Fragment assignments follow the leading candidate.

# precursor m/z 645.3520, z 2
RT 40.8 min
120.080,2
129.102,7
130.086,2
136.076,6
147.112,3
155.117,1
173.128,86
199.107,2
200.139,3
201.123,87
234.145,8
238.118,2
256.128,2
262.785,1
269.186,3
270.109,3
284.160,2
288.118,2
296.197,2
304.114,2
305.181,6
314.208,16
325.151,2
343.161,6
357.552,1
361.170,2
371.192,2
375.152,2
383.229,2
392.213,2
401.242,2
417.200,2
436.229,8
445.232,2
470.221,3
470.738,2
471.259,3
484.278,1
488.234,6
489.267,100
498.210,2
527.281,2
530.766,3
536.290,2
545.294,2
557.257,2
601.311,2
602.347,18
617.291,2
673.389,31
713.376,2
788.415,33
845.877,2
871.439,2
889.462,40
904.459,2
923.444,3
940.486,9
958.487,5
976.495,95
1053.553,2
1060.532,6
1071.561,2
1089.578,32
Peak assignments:
m/z 489.267: y(5)
m/z 976.495: y(10)
m/z 201.123: b(2)
m/z 173.128: a(2)
m/z 889.462: y(9)
m/z 788.415: y(8)
m/z 1089.578: y(11)
m/z 673.389: y(7)
m/z 602.347: y(6)
m/z 314.208: b(3)
m/z 436.229: y(9)-H2O++
m/z 234.145: y(2)
m/z 129.102: y(1)-H2O
m/z 343.161: int. PSAS
m/z 305.181: y(3)
m/z 958.487: y(10)-H2O
m/z 147.112: y(1)
m/z 471.259: y(5)-H2O
m/z 270.109: int. TDA-H2O
m/z 383.229: b(4)-H2O
m/z 1071.561: y(11)-H2O
m/z 375.152: int. STDA
m/z 238.118: int. PSA-H2O
m/z 296.197: b(3)-H2O
m/z 536.290: y(11)-H2O++
m/z 392.213: y(4)
m/z 545.294: y(11)++
m/z 417.200: int. LSTD
m/z 401.242: b(4)
m/z 445.232: y(9)++
m/z 130.086: y(1)-NH3
m/z 256.128: int. PSA
m/z 304.114: int. STD
m/z 288.118: int. TDA
m/z 484.278: b(5)-H2O
Putative peptide: SLLSTDALPSASK
How sure: almost certain
Mods: none
Precursor error: +1.6 ppm
Share of listed intensity explained: 89%
Bonds covered: 11 of 12
Organism: Homo sapiens
Neutral mass: 1288.689 Da
Order taken from the database: S1-L2

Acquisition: The sample is from Homo sapiens. Acquired with HCD fragmentation.